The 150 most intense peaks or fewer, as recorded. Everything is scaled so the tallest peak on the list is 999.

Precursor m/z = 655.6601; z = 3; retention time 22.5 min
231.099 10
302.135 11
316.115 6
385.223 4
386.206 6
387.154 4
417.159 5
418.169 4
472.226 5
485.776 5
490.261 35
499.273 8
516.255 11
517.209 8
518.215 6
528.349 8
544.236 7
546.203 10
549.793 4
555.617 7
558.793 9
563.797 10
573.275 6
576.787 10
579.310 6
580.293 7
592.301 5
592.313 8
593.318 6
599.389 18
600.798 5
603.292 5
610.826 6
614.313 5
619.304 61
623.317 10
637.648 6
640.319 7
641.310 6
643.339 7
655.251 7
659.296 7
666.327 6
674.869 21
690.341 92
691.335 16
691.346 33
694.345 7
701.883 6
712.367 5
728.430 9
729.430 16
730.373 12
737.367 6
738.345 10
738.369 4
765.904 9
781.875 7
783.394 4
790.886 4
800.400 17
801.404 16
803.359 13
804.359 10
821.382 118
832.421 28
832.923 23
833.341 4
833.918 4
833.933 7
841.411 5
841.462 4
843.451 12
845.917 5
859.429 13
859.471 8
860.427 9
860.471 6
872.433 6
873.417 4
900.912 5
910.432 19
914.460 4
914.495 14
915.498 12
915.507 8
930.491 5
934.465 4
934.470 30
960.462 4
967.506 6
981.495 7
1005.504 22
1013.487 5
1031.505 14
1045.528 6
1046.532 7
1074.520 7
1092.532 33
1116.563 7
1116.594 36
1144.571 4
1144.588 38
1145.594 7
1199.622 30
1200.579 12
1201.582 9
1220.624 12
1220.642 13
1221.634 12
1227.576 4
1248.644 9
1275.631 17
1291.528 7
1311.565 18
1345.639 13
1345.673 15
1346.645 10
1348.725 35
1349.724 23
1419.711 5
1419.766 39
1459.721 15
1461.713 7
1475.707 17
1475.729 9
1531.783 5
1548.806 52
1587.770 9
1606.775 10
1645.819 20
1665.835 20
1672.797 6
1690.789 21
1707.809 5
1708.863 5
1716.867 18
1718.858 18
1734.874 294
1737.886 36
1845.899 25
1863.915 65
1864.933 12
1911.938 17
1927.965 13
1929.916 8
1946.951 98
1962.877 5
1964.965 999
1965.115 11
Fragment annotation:
490.26 → y4
619.30 → y5 +E
690.34 → y6 +A
821.38 → y7 +M
934.47 → y8 +L
1005.50 → y9 +A
1092.53 → y10 +S
1220.62 → y11 +K
610.83 → y11++
1348.73 → y12 +K
674.87 → y12++
1419.77 → y13 +A
1548.81 → y14 +E
832.42 → y15++ +D
1734.87 → y16 +A
1863.92 → y17 +E
231.10 → b2 +TE
302.14 → b3 +A
417.16 → b4 +D
546.20 → b5 +E
960.46 → b9
1031.51 → b10 +A
516.26 → b10++
1144.59 → b11 +L
1275.63 → b12 +M
1475.71 → b14 +AE
781.88 → b15++ +S
1690.79 → b16 +Q
385.22 → y3-H2O
386.21 → y3-NH3
1074.52 → y10-H2O
1531.78 → y14-NH3
765.90 → y14-H2O++
1645.82 → y15-H2O
1716.87 → y16-H2O
859.43 → y16-NH3++
1845.90 → y17-H2O
472.23 → b9-NH3++
1013.49 → b10-H2O
563.80 → b11-H2O++
1672.80 → b16-H2O
1116.59 → a11
1964.97 → parent
316.12 → int(EAD)
387.15 → int(ADEA)
691.35 → y6 M+1
832.92 → y15++ M+1
1145.59 → b11 M+1
1221.63 → y11 M+1
1349.72 → y12 M+1
1864.93 → y17 M+1
Peptide: TEADEAKKSALMAESQQK (very strong)
Modifications: none
Theoretical neutral mass: 1963.9521 Da
Error: +3.3 ppm
Share of listed intensity explained: 71%
Residues whose order the peaks leave open: Q17-K18

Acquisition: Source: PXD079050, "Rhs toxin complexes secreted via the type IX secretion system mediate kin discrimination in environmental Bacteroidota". The sample material stems from Chryseobacterium nematophagum. Enzyme: trypsin. Spectra from timsTOF HT.